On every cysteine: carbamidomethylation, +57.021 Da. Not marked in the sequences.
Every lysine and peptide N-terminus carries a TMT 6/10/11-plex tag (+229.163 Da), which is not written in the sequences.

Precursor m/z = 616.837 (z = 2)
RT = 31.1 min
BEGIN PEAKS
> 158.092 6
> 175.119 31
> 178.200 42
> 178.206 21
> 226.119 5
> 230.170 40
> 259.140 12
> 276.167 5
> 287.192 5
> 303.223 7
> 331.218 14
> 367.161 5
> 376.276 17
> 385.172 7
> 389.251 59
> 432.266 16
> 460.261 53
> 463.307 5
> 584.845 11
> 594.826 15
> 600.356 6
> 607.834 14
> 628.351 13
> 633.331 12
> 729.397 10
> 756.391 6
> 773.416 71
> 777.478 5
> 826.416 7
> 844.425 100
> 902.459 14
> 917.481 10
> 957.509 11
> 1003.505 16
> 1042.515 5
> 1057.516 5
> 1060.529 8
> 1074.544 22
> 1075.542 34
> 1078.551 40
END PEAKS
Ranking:
  TEPATDLTR [99%]
Mods: only the fixed ones | Formula: C49[13C]4H90N13[15N]O19 | Calculated mass: 1231.6611 Da | Share of listed intensity explained: 64% | Bonds covered: 7 of 8 | Source protein: Lanosterol synthase (Lss, Q8BLN5) | Species: Mus musculus
Peaks accounted for:
BEGIN PEAKS
> 158.092 6 <y_1-NH3>
> 175.119 31 <y_1>
> 178.200 42 <?>
> 178.206 21 <?>
> 226.119 5 <?>
> 230.170 40 <cleaved tag>
> 259.140 12 <y_2-NH3>
> 276.167 5 <y_2>
> 287.192 5 <?>
> 303.223 7 <a_1>
> 331.218 14 <b_1>
> 367.161 5 <?>
> 376.276 17 <?>
> 385.172 7 <internal-PATD>
> 389.251 59 <y_3>
> 432.266 16 <a_2>
> 460.261 53 <b_2>
> 463.307 5 <?>
> 584.845 11 <?>
> 594.826 15 <?>
> 600.356 6 <a_4>
> 607.834 14 <p-H2O²⁺>
> 628.351 13 <b_4>
> 633.331 12 <?>
> 729.397 10 <b_5>
> 756.391 6 <y_7-NH3>
> 773.416 71 <y_7>
> 777.478 5 <?>
> 826.416 7 <b_6-H2O>
> 844.425 100 <b_6>
> 902.459 14 <y_8>
> 917.481 10 <?>
> 957.509 11 <b_7>
> 1003.505 16 <?>
> 1042.515 5 <?>
> 1057.516 5 <?>
> 1060.529 8 <?>
> 1074.544 22 <?>
> 1075.542 34 <?>
> 1078.551 40 <?>
END PEAKS

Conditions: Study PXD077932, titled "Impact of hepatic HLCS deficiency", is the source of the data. The sample analysed here came from Mus musculus. The digestion used trypsin. Acquisition: HCD on Orbitrap Fusion Lumos.